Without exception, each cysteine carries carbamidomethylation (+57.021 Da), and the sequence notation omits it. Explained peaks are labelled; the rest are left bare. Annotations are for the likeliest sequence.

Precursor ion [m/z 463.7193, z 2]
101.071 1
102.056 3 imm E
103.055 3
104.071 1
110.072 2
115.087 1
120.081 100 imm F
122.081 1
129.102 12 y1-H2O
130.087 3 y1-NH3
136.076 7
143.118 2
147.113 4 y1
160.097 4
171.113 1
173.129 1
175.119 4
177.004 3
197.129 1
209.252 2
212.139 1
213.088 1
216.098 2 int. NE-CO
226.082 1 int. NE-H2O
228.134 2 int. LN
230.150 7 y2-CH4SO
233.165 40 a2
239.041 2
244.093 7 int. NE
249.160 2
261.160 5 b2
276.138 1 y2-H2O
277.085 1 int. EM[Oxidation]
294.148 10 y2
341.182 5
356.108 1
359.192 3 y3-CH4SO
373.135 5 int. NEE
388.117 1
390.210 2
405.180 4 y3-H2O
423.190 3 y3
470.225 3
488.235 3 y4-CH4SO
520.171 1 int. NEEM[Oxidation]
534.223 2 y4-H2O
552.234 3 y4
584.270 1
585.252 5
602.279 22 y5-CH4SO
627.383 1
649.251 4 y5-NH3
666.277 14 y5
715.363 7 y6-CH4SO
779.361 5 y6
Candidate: FLNEEM[Oxidation]K (99%)
Calculated monoisotopic mass: 925.4215 Da
Precursor mass error: +2.7 ppm
Cleavages seen: 6 of 6
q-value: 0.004
Observed mass: 925.424 Da
Order taken from the database: none

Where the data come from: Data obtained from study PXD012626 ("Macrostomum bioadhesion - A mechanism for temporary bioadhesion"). This one is from Macrostomum lignano. Recorded for this sample: strain: DV1. Proteins were digested with trypsin. Instrument: Q Exactive (fragmentation by HCD).